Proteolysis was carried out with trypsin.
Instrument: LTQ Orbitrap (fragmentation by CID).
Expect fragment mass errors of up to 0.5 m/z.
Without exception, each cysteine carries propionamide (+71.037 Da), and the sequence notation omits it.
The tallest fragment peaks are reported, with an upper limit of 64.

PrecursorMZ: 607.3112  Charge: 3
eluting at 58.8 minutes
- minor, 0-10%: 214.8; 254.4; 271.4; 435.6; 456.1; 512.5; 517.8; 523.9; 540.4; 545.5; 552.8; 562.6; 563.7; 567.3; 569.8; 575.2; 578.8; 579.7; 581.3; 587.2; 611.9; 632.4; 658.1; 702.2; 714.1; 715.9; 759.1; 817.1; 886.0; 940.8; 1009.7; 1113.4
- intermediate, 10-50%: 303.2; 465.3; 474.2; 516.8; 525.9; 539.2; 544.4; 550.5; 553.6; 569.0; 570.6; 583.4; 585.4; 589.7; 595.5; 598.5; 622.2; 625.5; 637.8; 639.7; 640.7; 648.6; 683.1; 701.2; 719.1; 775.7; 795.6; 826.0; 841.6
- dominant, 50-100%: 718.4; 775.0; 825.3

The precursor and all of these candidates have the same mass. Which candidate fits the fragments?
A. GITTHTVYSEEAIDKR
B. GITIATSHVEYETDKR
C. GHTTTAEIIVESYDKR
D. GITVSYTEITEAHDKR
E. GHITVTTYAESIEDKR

B
Matched b and y ions by option: 7 for A, 13 for B, 7 for C, 5 for D and 6 for E.

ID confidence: 99%
Peak assignments: y2 at 303.2, b5 at 456.1, y14^3+ at 550.5, y9-H2O^2+ at 579.7, b11^2+ at 587.2, y10^2+ at 632.4, y11^2+ at 683.1, y12^2+ at 718.4, y13^2+ at 775.0, y14^2+ at 825.3